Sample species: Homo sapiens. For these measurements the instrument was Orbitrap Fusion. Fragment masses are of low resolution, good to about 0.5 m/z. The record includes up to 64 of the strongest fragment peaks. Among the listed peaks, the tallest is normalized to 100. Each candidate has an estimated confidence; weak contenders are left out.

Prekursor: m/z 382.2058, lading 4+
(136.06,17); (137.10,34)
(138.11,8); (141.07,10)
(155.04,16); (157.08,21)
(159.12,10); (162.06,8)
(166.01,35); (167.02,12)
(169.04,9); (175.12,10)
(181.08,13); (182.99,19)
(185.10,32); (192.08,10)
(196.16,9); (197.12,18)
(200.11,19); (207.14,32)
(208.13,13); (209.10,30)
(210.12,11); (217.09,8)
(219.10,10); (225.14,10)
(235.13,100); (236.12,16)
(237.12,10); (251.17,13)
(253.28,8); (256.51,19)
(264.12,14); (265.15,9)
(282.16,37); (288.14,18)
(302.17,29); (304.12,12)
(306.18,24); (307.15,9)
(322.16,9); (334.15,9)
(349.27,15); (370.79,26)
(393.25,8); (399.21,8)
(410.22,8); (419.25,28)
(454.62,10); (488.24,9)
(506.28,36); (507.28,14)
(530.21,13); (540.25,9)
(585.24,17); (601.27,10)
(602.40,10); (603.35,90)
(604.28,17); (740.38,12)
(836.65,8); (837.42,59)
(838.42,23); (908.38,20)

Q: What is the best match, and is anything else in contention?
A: AQLAPHAPHPSHPR[+10.0083] [secure, 99%]

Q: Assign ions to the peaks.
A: {"y5": 603.35, "y7": 837.42, "y2": 282.16, "y4": 506.28, "y1": 185.10, "y3": 419.25, "y6(2+)": 370.79, "y7 13C": 838.42, "y8": 908.38, "b2": 200.11, "y5 13C": 604.28, "y2-H2O": 264.12, "y4 13C": 507.28, "y6": 740.38, "b6-NH3": 601.27, "y4-H2O": 488.24, "b8(2+)": 393.25}

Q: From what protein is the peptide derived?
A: Stromal interaction molecule 2 (STIM2, Q9P246), residues 529 to 542.